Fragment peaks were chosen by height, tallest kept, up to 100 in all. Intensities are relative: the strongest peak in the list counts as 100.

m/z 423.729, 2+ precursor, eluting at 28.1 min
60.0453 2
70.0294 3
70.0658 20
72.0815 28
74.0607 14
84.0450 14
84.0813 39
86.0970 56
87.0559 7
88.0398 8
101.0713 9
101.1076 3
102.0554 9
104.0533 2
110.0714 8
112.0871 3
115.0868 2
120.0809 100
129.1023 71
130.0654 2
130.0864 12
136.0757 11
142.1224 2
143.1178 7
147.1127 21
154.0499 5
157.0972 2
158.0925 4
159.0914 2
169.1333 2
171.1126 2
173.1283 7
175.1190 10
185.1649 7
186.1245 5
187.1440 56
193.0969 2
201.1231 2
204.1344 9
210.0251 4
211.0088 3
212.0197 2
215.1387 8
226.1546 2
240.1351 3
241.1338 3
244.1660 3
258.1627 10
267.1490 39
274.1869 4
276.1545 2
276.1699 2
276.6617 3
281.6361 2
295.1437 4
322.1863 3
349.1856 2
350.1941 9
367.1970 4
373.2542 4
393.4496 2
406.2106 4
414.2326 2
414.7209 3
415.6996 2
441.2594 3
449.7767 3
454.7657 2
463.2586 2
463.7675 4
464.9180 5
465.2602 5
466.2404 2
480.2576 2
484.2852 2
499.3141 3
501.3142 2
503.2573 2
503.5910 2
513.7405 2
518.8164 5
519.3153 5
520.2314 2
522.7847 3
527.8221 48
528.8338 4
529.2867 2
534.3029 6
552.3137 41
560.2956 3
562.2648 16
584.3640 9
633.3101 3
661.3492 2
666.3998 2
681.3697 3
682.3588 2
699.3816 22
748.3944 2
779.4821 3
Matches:
1. FFKGYGK	95%
Theoretical neutral mass: 845.4436 Da
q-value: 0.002
Protein: Serine/arginine-rich splicing factor 4 (SRSF4, Q08170)
Protein positions: 21-27
Species: Homo sapiens
Peak assignments: {"y1": 147.11, "y2": 204.13, "y3": 367.20, "y5": 552.31, "y5(2+)": 276.66, "y6": 699.38, "y6(2+)": 350.19, "b2": 295.14, "b4": 480.26, "y1-H2O": 129.10, "y1-NH3": 130.09, "y2-H2O": 186.12, "y3-H2O": 349.19, "y6-NH3": 682.36, "b3-NH3": 406.21, "a2": 267.15, "prec-H2O(2+)": 414.72, "Imm-K-NH3": 84.08, "Imm-K": 101.11, "Imm-F": 120.08, "Imm-Y": 136.08}

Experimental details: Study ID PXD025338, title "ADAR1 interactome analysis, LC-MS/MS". The origin of the sample is Homo sapiens. The sample: strain: HEK-293T; material: cells. Cleaved with trypsin. Instrument = Q Exactive; fragmentation = HCD.